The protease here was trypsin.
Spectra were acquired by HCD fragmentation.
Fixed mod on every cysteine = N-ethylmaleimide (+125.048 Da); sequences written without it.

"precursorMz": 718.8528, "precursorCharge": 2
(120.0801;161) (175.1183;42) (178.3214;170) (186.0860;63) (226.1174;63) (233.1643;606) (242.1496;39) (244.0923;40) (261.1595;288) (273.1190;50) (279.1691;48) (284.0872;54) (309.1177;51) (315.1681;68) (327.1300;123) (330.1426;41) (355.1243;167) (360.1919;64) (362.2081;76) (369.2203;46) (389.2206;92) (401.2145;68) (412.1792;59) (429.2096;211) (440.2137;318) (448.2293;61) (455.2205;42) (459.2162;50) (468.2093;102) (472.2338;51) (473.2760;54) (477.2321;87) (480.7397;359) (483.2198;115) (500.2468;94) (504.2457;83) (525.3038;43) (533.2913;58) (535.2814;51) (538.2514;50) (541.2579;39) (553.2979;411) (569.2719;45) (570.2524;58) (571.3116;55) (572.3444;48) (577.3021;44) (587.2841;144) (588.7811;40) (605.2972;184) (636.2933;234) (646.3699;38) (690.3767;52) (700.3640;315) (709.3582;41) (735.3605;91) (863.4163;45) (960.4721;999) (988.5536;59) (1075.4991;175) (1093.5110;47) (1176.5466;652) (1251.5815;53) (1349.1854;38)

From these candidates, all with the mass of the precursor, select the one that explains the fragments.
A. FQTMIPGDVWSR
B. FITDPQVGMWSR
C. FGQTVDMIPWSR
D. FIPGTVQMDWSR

Candidate B.

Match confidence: firm, 99%
Ion assignments: 120.0801 is Imm-F; 175.1183 is y1; 226.1174 is internal PQ; 233.1643 is a2; 261.1595 is b2; 362.2081 is b3; 440.2137 is internal DPQV; 448.2293 is y3; 477.2321 is b4; 480.7397 is y8^2; 538.2514 is y9^2; 588.7811 is y10^2; 636.2933 is y5; 735.3605 is y6; 863.4163 is y7; 960.4721 is y8; 1075.4991 is y9; 1176.5466 is y10